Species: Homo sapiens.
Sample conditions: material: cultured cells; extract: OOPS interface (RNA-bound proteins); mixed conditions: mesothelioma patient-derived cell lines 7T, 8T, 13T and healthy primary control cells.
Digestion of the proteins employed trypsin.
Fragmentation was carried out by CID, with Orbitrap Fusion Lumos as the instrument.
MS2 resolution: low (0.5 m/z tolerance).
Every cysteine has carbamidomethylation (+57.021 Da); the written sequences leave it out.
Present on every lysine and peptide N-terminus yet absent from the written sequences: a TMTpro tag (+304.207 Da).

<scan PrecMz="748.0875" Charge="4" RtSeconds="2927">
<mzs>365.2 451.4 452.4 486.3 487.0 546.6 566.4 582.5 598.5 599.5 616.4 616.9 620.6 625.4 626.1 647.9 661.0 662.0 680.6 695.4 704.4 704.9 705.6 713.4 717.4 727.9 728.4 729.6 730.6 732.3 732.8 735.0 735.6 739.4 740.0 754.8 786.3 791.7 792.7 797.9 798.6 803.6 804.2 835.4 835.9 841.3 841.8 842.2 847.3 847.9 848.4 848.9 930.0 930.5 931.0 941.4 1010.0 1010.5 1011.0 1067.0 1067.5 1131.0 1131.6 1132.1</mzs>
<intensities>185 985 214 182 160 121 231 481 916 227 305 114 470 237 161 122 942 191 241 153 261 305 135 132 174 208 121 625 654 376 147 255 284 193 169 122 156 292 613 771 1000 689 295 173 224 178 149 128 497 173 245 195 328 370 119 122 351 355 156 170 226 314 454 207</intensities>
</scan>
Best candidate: QHMDSSTSAASSSNYCNQMM[+15.9949]K, probability 50% / QHMDSSTSAASSSNYCNQM[+15.9949]MK, probability 45%
Taxon: Bos taurus
Ions assigned for the first candidate: 451.4 -> y1, 661.0 -> b10^2, 598.5 -> y2, 729.6 -> y3, 1131.6 -> y6, 1010.0 -> b16^2, 930.0 -> b15^2, 1131.0 -> b18^2, 791.7 -> b13^2 or y10^2, 704.4 -> b11^2, 625.4 -> b9^2, 566.4 -> y6^2, 599.5 -> y2 13C, 365.2 -> y3^2, 486.3 -> y5^2, 835.4 -> y11^2, 1067.0 -> b17^2, 695.4 -> b11-H2O^2, 647.9 -> y7^2, 546.6 -> b7^2